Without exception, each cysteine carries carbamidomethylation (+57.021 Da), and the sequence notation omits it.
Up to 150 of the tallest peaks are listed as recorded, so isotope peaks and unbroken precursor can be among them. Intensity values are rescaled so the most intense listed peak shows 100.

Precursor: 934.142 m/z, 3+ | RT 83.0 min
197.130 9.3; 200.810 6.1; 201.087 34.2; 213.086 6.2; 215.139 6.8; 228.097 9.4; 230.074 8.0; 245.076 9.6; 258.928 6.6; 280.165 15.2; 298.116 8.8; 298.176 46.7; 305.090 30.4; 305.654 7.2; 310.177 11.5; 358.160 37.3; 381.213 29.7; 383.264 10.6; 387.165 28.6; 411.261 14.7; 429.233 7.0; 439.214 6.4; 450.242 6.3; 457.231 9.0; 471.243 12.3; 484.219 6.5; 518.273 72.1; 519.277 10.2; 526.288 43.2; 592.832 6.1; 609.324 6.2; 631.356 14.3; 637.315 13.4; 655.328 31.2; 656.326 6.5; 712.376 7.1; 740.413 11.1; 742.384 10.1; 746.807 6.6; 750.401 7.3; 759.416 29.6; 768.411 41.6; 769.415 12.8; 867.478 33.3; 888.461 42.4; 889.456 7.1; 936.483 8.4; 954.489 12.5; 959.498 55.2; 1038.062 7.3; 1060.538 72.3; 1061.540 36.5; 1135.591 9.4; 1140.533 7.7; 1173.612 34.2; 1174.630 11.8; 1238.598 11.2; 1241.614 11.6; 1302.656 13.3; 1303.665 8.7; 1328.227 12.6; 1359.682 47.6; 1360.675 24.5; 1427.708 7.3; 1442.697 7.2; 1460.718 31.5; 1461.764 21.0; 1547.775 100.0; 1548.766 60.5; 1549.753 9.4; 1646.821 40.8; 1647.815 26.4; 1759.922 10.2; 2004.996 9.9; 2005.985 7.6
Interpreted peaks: 310.177 y2, 381.213 y3, 518.273 y4, 631.356 y5, 759.416 y6, 888.461 y7, 959.498 y8, 1060.538 y9, 1173.612 y10, 1302.656 y11, 1359.682 y12, 1460.718 y13, 1547.775 y14, 1646.821 y15, 1759.922 y16, 201.087 b2, 387.165 b3, 484.219 b4, 742.384 y6-NH3, 471.243 y8-H2O^2, 936.483 y17-NH3^2, 197.130 internal LT-H2O, 215.139 internal LT, 245.076 internal DE, 280.165 internal PSL-H2O, 298.176 internal PSL, 358.160 internal LDE, 411.261 internal PSLL, 429.233 internal SLLD, 450.242 internal QIHA, 457.231 internal DELV, 526.288 internal PSLLD, 655.328 internal PSLLDE, 519.277 y4+i, 656.326 internal PSLLDE+i, 1061.540 y9+i, 1303.665 y11+i, 1360.675 y12+i, 1548.766 y14+i, 1647.815 y15+i
Candidate: AEWPSLLDELVSTGELTAEQIHAYK
Match probability: 0.99
Molecular formula: C126H194N30O42
Calculated mass: 2799.3967 Da
Explained intensity: 74%
Bonds covered: 18 of 24
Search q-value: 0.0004
Organism: Sordaria macrospora
Order not shown by the fragments: A1-E2, S5-E9, Y24-K25

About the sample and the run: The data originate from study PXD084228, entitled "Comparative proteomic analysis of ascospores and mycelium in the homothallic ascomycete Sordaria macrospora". The sample was sourced from Sordaria macrospora. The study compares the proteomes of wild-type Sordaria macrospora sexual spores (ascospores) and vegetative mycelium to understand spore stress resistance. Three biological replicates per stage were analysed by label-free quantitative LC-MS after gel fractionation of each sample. Proteolysis: trypsin. Instrument: Q Exactive HF (fragmentation by HCD).